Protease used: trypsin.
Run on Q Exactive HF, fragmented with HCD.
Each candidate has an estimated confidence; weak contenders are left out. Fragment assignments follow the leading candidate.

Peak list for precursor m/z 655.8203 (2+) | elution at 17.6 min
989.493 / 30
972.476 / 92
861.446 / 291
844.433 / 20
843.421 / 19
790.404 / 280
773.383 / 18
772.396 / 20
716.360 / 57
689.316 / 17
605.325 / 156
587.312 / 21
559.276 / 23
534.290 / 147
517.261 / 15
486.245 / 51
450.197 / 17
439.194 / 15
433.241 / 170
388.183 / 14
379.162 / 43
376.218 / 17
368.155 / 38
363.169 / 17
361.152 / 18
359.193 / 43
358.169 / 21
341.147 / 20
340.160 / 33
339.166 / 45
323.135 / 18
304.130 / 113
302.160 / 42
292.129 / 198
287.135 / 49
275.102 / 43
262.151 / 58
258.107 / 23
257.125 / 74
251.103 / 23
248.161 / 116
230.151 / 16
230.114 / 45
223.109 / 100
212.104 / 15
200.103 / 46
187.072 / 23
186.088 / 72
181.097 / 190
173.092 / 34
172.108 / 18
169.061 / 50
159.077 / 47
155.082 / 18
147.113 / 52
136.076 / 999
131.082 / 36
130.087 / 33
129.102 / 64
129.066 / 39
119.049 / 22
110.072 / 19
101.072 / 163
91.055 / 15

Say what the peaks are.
{"147.113": "y1 +K", "248.161": "y2 +T", "376.218": "y3 +Q", "433.241": "y4 +G", "534.290": "y5 +T", "605.325": "y6 +A", "790.404": "y8 +GQ", "861.446": "y9 +A", "989.493": "y10 +Q", "159.077": "b2 +AS", "450.197": "b4 +YQ", "129.102": "y1-H2O", "130.087": "y1-NH3", "230.151": "y2-H2O", "359.193": "y3-NH3", "517.261": "y5-NH3", "587.312": "y6-H2O", "716.360": "y7-NH3", "772.396": "y8-H2O", "773.383": "y8-NH3", "843.421": "y9-H2O", "972.476": "y10-NH3", "486.245": "y10-H2O^2", "304.130": "b3-H2O", "131.082": "a2", "129.066": "internal-AG", "155.082": "internal-AT-H2O", "172.108": "internal-QA-CO", "173.092": "internal-AT", "186.088": "internal-GQ", "200.103": "internal-QA", "212.104": "internal-QT-H2O", "223.109": "internal-SY-CO", "230.114": "internal-QT", "251.103": "internal-SY", "257.125": "internal-QAG", "287.135": "internal-TGQ", "292.129": "internal-YQ", "361.152": "internal-SYQ-H2O", "363.169": "internal-YQA", "379.162": "internal-SYQ", "388.183": "internal-TGQT", "101.072": "imm. Q", "136.076": "imm. Y"}

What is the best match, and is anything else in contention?
ASYQAGQATGQTK
P(correct): 99%

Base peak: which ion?
That peak, m/z 136.076, is imm. Y: the immonium ion of tyrosine.

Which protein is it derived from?
(thale cress) hypothetical protein (AT9943_LOCUS9901, A0A7G2EF84), residues 7 to 19; the same sequence is also encoded elsewhere (other genes: 1).